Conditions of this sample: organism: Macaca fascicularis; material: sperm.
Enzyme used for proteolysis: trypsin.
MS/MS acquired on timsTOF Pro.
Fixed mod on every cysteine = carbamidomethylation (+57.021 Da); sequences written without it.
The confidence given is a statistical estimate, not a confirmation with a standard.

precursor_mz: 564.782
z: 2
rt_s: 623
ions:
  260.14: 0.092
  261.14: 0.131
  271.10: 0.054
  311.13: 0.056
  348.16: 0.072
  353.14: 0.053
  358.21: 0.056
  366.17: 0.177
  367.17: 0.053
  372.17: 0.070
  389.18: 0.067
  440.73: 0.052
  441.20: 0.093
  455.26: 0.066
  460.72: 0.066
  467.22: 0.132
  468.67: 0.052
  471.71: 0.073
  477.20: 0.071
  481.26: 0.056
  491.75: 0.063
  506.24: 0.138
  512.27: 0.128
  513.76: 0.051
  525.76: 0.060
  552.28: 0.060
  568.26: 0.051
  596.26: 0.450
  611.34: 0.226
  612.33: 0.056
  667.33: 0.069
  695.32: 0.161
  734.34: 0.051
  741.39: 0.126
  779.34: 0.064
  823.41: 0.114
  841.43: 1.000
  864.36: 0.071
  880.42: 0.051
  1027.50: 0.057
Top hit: TWTEVHEVK (confidence 90%)
Mods: none
Formula: C51H77N13O16
Calculated mass: 1127.5611 Da
Explained intensity: 38%
Cleavages seen: 4 of 8
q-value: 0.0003
Observed mass: 1127.549 Da
Residues the ladder does not order: V5-K9
What each peak is: a2+ at 260.14, internal EVH at 366.17, b3+ at 389.18, y5+ at 611.34, y7-H2O+ at 823.41, y7+ at 841.43, y8+ at 1027.50